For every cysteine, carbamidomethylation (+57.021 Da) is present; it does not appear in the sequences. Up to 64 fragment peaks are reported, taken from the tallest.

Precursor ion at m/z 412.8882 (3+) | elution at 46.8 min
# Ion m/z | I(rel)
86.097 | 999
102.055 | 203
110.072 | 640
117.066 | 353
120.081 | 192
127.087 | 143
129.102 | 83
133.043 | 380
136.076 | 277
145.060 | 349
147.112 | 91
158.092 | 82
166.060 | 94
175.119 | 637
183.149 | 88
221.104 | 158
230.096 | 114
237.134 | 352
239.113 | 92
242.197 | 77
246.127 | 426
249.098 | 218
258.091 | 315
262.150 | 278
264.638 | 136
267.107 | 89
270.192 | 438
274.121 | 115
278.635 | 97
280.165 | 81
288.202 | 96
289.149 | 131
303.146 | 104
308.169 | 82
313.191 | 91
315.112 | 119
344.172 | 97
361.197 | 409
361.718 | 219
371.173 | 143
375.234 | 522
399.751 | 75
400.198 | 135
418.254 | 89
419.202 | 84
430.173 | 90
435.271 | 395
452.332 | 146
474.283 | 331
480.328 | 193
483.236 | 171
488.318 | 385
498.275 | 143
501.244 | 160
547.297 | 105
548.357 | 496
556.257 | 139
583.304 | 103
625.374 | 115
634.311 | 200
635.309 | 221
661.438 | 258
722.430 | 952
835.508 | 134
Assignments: y1 at 175.119, y2 at 262.150, y3 at 375.234, y4 at 488.318, y5 at 625.374, y5²⁺ at 313.191, y6 at 722.430, y6²⁺ at 361.718, y7 at 835.508, y8²⁺ at 498.275, b2 at 145.060, y1-NH3 at 158.092, a2 at 117.066, int(PC-CO) at 230.096, int(CL-CO) at 246.127, int(PC) at 258.091, int(CL) at 274.121, int(GPC) at 315.112, int(PCL) at 371.173, L/I immonium at 86.097, H immonium at 110.072, C(cam) immonium at 133.043
Peptide matches:
  SGPCLPHLLSR, probability 0.99
Mods: only the fixed ones
Formula: C53H89N17O15S
Mass error: -1.4 ppm
Share of listed intensity explained: 51%
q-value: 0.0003
Species: Homo sapiens
Observed mass: 1235.643 Da
Residues the ladder does not order: S1-G2

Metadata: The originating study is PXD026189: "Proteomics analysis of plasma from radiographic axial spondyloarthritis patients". The sample originates from Homo sapiens. Plasma depleted of six abundant proteins (Hu6 affinity cartridge), short SDS-PAGE migration, single band excised, trypsin digestion, label-free LC-MS/MS on Q Exactive HF. Conditions of this sample: material: depleted plasma; treatment: adalimumab; clinical group: axial spondyloarthritis, non-responder. Proteolytic enzyme: trypsin. Instrument used: Q Exactive HF.